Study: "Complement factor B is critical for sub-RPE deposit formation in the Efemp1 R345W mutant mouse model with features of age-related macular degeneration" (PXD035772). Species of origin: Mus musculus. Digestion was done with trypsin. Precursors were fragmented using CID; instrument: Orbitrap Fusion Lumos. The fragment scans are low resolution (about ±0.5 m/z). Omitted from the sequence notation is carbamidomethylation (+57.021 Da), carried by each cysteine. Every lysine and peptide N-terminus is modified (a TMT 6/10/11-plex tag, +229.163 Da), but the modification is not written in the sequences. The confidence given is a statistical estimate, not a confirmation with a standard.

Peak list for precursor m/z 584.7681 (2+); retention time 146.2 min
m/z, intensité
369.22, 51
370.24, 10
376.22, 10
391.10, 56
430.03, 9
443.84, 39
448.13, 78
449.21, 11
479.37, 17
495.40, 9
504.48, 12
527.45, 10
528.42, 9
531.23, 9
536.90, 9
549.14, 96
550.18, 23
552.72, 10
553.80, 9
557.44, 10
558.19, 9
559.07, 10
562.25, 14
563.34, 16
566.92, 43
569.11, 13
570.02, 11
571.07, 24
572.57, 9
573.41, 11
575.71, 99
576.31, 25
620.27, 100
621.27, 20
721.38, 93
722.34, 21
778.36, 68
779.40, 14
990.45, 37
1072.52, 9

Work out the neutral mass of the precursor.
Taking the proton mass 1.00728 off the m/z and then multiplying by 2 gives 1167.522 Da.

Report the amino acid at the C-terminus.
C, cysteine.

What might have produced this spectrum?
FGWTGPDC, probability 0.95

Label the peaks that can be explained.
y3	391.10
y4	448.13
y4+i	449.21
y5	549.14
y5+i	550.18
precursor-H2O²⁺	575.71
b3	620.27
b3+i	621.27
b4	721.38
b4+i	722.34
b5	778.36
b5+i	779.40
b7	990.45